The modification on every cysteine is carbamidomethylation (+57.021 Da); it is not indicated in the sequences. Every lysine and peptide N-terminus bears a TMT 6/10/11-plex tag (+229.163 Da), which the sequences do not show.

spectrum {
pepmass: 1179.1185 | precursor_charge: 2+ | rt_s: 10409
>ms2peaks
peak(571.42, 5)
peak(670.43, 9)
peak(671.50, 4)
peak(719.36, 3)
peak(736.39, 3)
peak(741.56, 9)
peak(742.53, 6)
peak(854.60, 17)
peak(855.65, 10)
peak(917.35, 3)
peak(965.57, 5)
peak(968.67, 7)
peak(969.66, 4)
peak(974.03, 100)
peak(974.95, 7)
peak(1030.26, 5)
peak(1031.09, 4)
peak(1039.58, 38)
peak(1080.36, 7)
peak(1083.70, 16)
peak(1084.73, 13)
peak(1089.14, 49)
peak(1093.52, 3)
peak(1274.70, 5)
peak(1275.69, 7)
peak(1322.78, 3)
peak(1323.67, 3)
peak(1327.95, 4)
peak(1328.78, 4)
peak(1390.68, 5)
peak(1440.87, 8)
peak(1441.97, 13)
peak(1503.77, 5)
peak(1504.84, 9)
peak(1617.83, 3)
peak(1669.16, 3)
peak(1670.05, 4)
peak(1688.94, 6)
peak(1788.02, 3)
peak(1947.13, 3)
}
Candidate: VEIVAINDPFIDLNYMVY (99%)
Mods: only the fixed ones | Matched intensity: 30% | Measured neutral mass: 2356.222 Da | Peptide ends: one end was not made by the enzyme
Fragment matches:
b3	571.42
b4	670.43
b4 iso1	671.50
b5	741.56
b6	854.60
b6 iso1	855.65
y7	917.35
b7	968.67
b7 iso1	969.66
b8	1083.70
b8 iso1	1084.73
y10	1274.70
b10	1327.95
b10 iso1	1328.78
b11	1440.87
y12	1503.77
b13	1669.16

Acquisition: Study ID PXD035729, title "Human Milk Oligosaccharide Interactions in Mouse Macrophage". Derived from Mus musculus. Sample details: strain: RAW 264.7; material: macrophage cells; extract: streptavidin enrichment of probe-crosslinked proteins. Protease for the digest: trypsin. Fragmentation: CID. Fragments were measured at unit resolution, so match them within 0.5 m/z.